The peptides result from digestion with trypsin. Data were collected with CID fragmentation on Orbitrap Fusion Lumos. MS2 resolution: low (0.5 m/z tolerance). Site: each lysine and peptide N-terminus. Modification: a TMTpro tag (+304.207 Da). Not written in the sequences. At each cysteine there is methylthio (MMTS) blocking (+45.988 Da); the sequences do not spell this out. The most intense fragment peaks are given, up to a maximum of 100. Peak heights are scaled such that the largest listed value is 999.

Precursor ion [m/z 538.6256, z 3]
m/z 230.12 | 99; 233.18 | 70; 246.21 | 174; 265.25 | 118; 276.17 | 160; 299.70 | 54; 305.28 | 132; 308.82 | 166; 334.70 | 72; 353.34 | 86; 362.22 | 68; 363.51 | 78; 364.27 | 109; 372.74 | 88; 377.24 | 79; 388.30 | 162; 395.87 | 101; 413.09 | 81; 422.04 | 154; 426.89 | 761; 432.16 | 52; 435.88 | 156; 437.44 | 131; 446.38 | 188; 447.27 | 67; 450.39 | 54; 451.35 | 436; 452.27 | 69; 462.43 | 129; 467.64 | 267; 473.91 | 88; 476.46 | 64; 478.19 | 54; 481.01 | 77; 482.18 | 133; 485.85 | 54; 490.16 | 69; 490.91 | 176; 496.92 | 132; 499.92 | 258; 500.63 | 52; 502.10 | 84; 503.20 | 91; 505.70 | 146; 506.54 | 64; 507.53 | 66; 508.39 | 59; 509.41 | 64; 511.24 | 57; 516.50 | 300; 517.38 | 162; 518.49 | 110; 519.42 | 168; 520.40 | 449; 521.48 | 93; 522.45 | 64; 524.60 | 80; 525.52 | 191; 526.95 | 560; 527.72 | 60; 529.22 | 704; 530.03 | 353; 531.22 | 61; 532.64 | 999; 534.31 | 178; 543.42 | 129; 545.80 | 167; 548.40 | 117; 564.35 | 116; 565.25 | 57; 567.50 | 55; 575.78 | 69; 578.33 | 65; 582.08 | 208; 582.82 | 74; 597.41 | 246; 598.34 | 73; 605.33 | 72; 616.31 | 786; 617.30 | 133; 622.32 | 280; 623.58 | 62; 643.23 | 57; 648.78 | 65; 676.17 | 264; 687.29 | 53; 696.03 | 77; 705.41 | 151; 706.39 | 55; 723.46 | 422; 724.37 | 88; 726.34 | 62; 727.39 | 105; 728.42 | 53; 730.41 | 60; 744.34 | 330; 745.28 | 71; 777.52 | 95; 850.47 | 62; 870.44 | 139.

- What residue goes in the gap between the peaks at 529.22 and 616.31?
  For a gap of 87.09, the match is serine (S), with residue mass 87.03.

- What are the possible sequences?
  FGLTFQSPADAR [almost certain, 99%]

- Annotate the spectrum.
  246.21 [y(2)]; 265.25 [y(5)^2]; 308.82 [y(6)^2]; 372.74 [y(7)^2]; 432.16 [y(4)]; 446.38 [y(8)^2]; 490.91 [b(6)-H2O^2]; 496.92 [y(9)^2]; 499.92 [b(6)^2]; 509.41 [b(2)]; 511.24 [y(5)-H2O]; 529.22 [y(5)]; 532.64 [p-H2O^3]; 543.42 [b(7)^2]; 582.08 [y(11)^2]; 616.31 [y(6)]; 617.30 [y(6) M+1]; 622.32 [b(3)]; 705.41 [b(4)-H2O]; 706.39 [b(4)-H2O M+1]; 723.46 [b(4)]; 724.37 [b(4) M+1]; 744.34 [y(7)]; 745.28 [y(7) M+1]; 870.44 [b(5)]

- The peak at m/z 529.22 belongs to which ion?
  mz=529.22; ion=y(5); description=the last 5 residues (PADAR), charge 1+

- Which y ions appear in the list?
  y2, y4, y5, y6, y7, y8, y9 and y11.